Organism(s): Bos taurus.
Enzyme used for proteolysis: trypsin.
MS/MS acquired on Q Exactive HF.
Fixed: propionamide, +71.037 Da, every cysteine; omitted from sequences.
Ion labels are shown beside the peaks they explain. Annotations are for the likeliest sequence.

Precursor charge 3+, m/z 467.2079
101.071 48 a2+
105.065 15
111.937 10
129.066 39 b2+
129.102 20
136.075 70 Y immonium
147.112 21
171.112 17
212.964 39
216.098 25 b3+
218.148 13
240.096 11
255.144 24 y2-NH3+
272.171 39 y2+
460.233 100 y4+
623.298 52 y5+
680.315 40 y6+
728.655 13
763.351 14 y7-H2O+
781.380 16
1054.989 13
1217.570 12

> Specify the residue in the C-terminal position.
Arginine, written R.

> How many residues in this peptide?
Its length is 14 residues.

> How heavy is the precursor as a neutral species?
The neutral mass is 1398.602 Da, from (m/z − 1.00728) × 3.

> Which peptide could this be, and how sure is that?
GASQAGM(+15.99)TGYGMPR
P(correct): 99%

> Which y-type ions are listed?
y2, y4, y5 and y6.

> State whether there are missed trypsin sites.
Zero missed sites.

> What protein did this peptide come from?
Transgelin-2 (TAGLN2, Q5E9F5), residues 183 to 196; number of other genes with the same peptide: 1.

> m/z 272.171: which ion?
m/z 272.171 is due to y2+, that is, the last 2 residues (PR), charge 1+.